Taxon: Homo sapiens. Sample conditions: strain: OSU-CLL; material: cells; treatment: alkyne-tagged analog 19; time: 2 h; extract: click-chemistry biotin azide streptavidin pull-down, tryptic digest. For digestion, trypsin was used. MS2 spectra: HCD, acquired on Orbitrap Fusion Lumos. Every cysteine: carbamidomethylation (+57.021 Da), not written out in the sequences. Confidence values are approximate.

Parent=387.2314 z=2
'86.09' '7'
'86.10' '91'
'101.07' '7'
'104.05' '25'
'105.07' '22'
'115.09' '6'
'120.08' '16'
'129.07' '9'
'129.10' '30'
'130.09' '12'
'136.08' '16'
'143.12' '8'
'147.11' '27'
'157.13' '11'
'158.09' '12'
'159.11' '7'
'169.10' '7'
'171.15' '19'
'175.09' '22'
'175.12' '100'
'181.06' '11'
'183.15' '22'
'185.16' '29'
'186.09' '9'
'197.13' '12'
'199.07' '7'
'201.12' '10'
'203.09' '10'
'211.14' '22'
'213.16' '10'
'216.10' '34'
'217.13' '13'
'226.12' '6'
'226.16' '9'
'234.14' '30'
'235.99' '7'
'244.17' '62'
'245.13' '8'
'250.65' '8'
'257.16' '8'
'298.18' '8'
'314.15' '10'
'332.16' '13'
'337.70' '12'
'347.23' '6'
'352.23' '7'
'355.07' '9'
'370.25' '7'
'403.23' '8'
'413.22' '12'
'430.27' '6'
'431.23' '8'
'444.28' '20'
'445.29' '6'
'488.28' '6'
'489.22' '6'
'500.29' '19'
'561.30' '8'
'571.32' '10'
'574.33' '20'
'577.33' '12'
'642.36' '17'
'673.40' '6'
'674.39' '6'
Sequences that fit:
- VPFSVPK, confident
Modified residues: none; Chemical formula: C38H60N8O9; Theoretical neutral mass: 772.4483 Da; Error: -0.1 ppm; Intensity explained: 23%; Backbone bonds with an ion: 6 of 6; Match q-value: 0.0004; Protein's organism: Homo sapiens; Order taken from the database: none
Fragment annotation:
ion	m/z
imm. F	120.08
y1-H2O	129.10
y1-NH3	130.09
y1	147.11
b2	197.13
y2-H2O	226.16
y2	244.17
y6++	337.70
a4	403.23
b4-H2O	413.22
y4	430.27
b4	431.23
y5	577.33
y6	674.39